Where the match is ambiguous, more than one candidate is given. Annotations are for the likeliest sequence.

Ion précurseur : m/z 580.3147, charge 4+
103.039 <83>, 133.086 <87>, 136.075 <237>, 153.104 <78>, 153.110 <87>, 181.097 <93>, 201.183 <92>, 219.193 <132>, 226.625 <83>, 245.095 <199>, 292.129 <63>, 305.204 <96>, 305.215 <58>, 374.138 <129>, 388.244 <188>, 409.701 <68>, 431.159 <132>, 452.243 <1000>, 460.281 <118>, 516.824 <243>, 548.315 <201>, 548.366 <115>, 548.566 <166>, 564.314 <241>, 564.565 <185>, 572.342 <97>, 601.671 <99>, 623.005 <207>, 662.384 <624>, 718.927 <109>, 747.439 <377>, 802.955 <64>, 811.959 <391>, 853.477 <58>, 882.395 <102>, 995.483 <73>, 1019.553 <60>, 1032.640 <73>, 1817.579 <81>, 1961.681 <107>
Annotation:
mz,ion
548.366,y2
460.281,y5²⁺
1032.640,y6
516.824,y6²⁺
662.384,y8²⁺
718.927,y9²⁺
747.439,y10²⁺
811.959,y11²⁺
623.005,y13³⁺
452.243,b1
882.395,b5
995.483,b6
572.342,y7-NH3²⁺
802.955,y11-H2O²⁺
564.314,parent-CH4SO⁴⁺
245.095,internal PM(ox)
292.129,internal YQ
374.138,internal PM(ox)E
431.159,internal PM(ox)EG
136.075,imm Y
305.215,whole tag
564.565,parent-CH4SO⁴⁺ iso1
Interpretation: (itraq8)-M(ox)PM(ox)EGLYQIQSRPK(itraq8)
Confidence in the match: good, 85%
Lower-ranked matches: (itraq8)-M(ox)P(ox)MEGLYQIQSRPK(itraq8) [speculative, 15%]
Modified residues: an iTRAQ 8-plex tag on the N-terminus, oxidation on M1, oxidation on M3 and an iTRAQ 8-plex tag on K14
Formula: C87[13C]14H168N26[15N]2O29S2
Mass error: -3.7 ppm
Explained intensity: 72%
Residues the ladder does not order: P2-M3, Y7-Q8, Q10-R12, P13-K14

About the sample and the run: organism=Phaeodactylum tricornutum. Recorded for this sample: material: cells; fraction: fraction 1. Acquisition was done on LTQ Orbitrap Velos.